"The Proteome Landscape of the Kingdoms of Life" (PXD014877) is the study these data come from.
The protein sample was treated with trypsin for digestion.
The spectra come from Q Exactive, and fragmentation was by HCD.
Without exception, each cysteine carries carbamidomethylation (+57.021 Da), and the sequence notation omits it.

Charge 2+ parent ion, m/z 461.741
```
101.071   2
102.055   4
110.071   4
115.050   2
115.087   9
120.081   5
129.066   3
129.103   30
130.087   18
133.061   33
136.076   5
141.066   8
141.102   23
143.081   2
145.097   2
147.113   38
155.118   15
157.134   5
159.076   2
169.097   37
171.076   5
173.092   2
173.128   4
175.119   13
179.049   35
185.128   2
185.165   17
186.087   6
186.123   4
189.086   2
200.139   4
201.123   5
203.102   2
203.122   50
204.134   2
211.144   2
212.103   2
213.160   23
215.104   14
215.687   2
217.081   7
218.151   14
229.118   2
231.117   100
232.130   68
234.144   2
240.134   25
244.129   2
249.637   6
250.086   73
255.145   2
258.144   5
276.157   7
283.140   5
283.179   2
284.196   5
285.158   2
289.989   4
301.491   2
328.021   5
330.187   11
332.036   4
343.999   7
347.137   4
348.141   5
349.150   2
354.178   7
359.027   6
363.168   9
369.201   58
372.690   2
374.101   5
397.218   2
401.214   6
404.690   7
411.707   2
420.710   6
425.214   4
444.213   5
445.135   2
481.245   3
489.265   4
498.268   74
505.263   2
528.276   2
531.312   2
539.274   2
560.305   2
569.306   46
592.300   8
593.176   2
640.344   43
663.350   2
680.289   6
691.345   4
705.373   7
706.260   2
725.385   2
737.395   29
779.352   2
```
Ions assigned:
mz,ion
175.119,y1
401.214,y3
498.268,y4
569.306,y5
285.158,y5 2+
640.344,y6
737.395,y7
369.201,y7 2+
115.050,b2
186.087,b3
283.140,b4
354.178,b5
425.214,b6
481.245,y4-NH3
255.145,a4
397.218,a6
240.134,internal APA
102.055,immonium E
Possible identities:
1. GGAPAAPPER (0.99)
Bonds covered: 7 of 9 | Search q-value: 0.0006 | Source protein: Far upstream element-binding protein 2 (KHSRP, Q8UVD9) | Organism: Gallus gallus | Measured neutral mass: 921.467 Da